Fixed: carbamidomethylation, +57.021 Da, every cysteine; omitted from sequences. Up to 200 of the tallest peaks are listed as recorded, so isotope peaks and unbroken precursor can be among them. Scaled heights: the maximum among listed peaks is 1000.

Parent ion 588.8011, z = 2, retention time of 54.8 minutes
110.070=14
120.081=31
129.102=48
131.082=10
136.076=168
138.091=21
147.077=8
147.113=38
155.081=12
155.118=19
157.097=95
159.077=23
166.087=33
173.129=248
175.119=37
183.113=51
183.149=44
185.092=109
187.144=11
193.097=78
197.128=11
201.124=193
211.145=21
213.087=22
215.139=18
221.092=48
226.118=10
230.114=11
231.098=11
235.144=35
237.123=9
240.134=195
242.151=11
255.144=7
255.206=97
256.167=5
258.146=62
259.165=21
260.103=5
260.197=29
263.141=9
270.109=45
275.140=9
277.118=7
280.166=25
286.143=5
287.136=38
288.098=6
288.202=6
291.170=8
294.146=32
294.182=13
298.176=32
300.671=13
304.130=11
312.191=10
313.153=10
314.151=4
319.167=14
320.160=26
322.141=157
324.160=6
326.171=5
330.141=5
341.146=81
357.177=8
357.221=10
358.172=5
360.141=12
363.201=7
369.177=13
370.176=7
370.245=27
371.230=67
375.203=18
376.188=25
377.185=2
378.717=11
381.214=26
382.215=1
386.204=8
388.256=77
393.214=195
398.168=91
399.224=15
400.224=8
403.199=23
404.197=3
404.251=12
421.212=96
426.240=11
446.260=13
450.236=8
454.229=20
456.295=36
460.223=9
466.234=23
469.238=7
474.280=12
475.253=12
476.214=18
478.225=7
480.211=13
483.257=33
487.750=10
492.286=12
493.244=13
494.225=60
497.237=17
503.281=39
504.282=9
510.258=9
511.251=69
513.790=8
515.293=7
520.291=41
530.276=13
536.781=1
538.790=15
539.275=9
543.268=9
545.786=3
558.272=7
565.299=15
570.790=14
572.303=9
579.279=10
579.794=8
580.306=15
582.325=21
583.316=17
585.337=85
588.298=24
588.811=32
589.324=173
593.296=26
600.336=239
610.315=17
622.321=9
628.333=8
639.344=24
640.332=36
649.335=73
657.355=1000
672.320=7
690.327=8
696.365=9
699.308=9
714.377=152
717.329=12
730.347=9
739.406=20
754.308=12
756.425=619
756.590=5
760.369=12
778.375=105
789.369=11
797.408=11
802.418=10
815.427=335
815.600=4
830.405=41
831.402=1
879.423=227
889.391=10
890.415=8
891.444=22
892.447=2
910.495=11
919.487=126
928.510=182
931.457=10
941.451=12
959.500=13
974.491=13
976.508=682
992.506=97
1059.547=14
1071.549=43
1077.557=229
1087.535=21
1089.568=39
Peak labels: 175.12: y1 | 520.29: y4 | 649.34: y5 | 778.38: y6 | 879.42: y7 | 992.51: y8 | 1089.57: y9 | 185.09: b2 | 298.18: b3 | 399.22: b4 | 404.20: y3-17 | 456.30: y4-64 | 585.34: y5-64 | 714.38: y6-64 | 760.37: y6-18 | 815.43: y7-64 | 928.51: y8-64 | 974.49: y8-18 | 487.75: y8-18^2 | 1071.55: y9-18 | 280.17: b3-18 | 381.21: b4-18 | 510.26: b5-18 | 157.10: a2 | 371.23: a4 | 579.79: p-18^2 | 382.22: b4-18 isotope | 400.22: b4 isotope
Sequence: SPLTEEVVM[+15.9949]R
Estimated confidence: 0.90
Could also be: none close
Modifications: oxidation on M9
Precursor mass error: +1.7 ppm
Intensity explained: 21%
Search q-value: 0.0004
Likely co-fragmented peptide: VTGYVGPDQLK, 2+, precursor 588.82. Ions: 147.11: y1 | 201.12: b2 | 258.15: b3 | 260.20: y2 | 388.26: y3 | 503.28: y4 | 600.34: y5 | 657.36: y6 | 756.43: y7 | 919.49: y8 | 976.51: y9 | 1077.56: y10

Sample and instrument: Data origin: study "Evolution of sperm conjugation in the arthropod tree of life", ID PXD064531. The sample: organism: Cuerna striata; material: spermatostyles (pooled from several males); extract: SDS-PAGE gel slice, in-gel tryptic digest; fraction: gel slice 4. Cleaved with trypsin. Mass spectrometer used: Orbitrap Fusion Lumos.